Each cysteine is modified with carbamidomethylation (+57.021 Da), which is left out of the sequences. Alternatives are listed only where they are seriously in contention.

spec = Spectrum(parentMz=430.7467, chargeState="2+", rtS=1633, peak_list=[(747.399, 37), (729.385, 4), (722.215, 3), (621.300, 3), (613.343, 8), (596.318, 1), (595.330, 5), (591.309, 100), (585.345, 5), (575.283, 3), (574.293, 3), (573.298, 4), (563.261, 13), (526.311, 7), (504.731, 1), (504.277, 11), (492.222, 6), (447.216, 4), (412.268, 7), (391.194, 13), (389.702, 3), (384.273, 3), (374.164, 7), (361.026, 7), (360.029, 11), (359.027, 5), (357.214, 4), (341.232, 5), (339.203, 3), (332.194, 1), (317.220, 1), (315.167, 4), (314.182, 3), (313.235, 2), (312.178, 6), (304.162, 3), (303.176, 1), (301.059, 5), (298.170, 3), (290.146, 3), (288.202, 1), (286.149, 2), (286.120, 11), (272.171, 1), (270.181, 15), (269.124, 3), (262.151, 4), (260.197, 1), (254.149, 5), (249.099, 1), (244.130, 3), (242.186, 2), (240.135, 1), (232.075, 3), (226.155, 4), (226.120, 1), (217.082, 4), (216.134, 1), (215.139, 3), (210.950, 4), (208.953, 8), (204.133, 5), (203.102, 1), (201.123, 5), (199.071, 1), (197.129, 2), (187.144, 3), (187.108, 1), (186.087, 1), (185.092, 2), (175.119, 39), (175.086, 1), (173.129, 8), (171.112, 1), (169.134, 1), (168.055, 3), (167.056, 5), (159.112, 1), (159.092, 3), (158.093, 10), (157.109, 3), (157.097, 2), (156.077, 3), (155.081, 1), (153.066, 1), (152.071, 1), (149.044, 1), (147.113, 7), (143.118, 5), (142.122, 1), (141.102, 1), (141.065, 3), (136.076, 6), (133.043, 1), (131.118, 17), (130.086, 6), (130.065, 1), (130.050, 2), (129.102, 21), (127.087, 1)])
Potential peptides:
1. KDIESIR (possible)
Measured neutral mass: 859.479 Da
What each peak is: 157.11 y1-18, 158.09 y1-17, 175.12 y1, 216.13 a2, 226.12 b2-18, 244.13 b2, 288.20 y2, 339.20 b3-18, 357.21 b3, 504.28 y4

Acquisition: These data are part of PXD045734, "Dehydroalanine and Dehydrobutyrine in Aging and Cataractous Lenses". The sample originates from Homo sapiens. Sample conditions: material: lens fiber cells; extract: urea-insoluble fraction; lens region: cortex. enzyme=trypsin. The instrument was Q Exactive, and the fragmentation method was HCD.